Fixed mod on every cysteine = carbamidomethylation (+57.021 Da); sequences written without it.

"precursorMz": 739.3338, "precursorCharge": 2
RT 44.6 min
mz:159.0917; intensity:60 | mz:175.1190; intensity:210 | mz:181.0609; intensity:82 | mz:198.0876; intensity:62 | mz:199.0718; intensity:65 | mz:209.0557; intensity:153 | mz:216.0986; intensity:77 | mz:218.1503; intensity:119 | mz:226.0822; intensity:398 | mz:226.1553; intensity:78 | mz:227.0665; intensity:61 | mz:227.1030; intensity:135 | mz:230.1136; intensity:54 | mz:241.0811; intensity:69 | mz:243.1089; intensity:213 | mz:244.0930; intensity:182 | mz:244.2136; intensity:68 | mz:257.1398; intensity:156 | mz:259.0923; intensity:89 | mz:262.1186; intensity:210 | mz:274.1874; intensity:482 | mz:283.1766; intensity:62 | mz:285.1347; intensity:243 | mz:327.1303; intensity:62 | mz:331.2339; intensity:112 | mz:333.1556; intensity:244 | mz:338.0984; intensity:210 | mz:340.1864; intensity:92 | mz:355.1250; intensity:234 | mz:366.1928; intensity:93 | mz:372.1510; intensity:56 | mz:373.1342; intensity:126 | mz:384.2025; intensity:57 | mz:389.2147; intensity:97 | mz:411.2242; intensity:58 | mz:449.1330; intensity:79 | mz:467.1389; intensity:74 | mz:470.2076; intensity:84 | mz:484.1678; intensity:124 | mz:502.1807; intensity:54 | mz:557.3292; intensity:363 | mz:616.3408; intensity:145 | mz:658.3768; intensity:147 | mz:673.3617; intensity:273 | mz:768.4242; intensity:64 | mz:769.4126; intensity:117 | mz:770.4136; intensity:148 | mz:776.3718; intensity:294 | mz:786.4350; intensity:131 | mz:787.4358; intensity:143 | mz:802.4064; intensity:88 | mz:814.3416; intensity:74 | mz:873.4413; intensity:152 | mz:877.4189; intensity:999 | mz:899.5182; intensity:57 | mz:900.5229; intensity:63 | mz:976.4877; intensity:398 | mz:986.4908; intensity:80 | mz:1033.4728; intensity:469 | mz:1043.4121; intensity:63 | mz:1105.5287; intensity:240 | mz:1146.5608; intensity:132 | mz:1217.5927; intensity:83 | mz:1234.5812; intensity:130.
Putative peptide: ENEEVTCNLDVR - secure
Modifications: only the fixed ones; Chemical formula: C58H96N18O25S; Monoisotopic mass: 1476.6515 Da; Precursor error: +1.1 ppm; Matched intensity: 44%; Bond coverage: 9 of 11; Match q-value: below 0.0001; Species: Entamoeba histolytica
Peak annotations:
mz:159.0917; intensity:60; assignment:n/a | mz:175.1190; intensity:210; assignment:y1 | mz:181.0609; intensity:82; assignment:n/a | mz:198.0876; intensity:62; assignment:n/a | mz:199.0718; intensity:65; assignment:n/a | mz:209.0557; intensity:153; assignment:n/a | mz:216.0986; intensity:77; assignment:a2 | mz:218.1503; intensity:119; assignment:n/a | mz:226.0822; intensity:398; assignment:b2-H2O | mz:226.1553; intensity:78; assignment:n/a | mz:227.0665; intensity:61; assignment:b2-NH3 | mz:227.1030; intensity:135; assignment:n/a | mz:230.1136; intensity:54; assignment:n/a | mz:241.0811; intensity:69; assignment:int. EE-H2O | mz:243.1089; intensity:213; assignment:n/a | mz:244.0930; intensity:182; assignment:b2 | mz:244.2136; intensity:68; assignment:n/a | mz:257.1398; intensity:156; assignment:n/a | mz:259.0923; intensity:89; assignment:int. EE | mz:262.1186; intensity:210; assignment:n/a | mz:274.1874; intensity:482; assignment:y2 | mz:283.1766; intensity:62; assignment:n/a | mz:285.1347; intensity:243; assignment:n/a | mz:327.1303; intensity:62; assignment:n/a | mz:331.2339; intensity:112; assignment:n/a | mz:333.1556; intensity:244; assignment:n/a | mz:338.0984; intensity:210; assignment:n/a | mz:340.1864; intensity:92; assignment:n/a | mz:355.1250; intensity:234; assignment:b3-H2O | mz:366.1928; intensity:93; assignment:n/a | mz:372.1510; intensity:56; assignment:n/a | mz:373.1342; intensity:126; assignment:b3 | mz:384.2025; intensity:57; assignment:n/a | mz:389.2147; intensity:97; assignment:y3 | mz:411.2242; intensity:58; assignment:n/a | mz:449.1330; intensity:79; assignment:n/a | mz:467.1389; intensity:74; assignment:n/a | mz:470.2076; intensity:84; assignment:n/a | mz:484.1678; intensity:124; assignment:b4-H2O | mz:502.1807; intensity:54; assignment:b4 | mz:557.3292; intensity:363; assignment:n/a | mz:616.3408; intensity:145; assignment:y5 | mz:658.3768; intensity:147; assignment:n/a | mz:673.3617; intensity:273; assignment:n/a | mz:768.4242; intensity:64; assignment:n/a | mz:769.4126; intensity:117; assignment:n/a | mz:770.4136; intensity:148; assignment:n/a | mz:776.3718; intensity:294; assignment:y6 | mz:786.4350; intensity:131; assignment:n/a | mz:787.4358; intensity:143; assignment:n/a | mz:802.4064; intensity:88; assignment:n/a | mz:814.3416; intensity:74; assignment:n/a | mz:873.4413; intensity:152; assignment:n/a | mz:877.4189; intensity:999; assignment:y7 | mz:899.5182; intensity:57; assignment:n/a | mz:900.5229; intensity:63; assignment:n/a | mz:976.4877; intensity:398; assignment:y8 | mz:986.4908; intensity:80; assignment:n/a | mz:1033.4728; intensity:469; assignment:n/a | mz:1043.4121; intensity:63; assignment:n/a | mz:1105.5287; intensity:240; assignment:y9 | mz:1146.5608; intensity:132; assignment:n/a | mz:1217.5927; intensity:83; assignment:n/a | mz:1234.5812; intensity:130; assignment:y10.
Another precursor seems to contribute: NQEDEGPKEANTIQTPELAK [z=3] - y2 218.1503, b2 243.1089, y3 331.2339, b3 372.1510, y5 557.3292, y6 658.3768, y7 786.4350, y8 899.5182

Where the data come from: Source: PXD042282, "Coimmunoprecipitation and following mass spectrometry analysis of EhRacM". Sample: Entamoeba histolytica HM-1:IMSS. Digested with trypsin. Spectrometer: Orbitrap Fusion Lumos.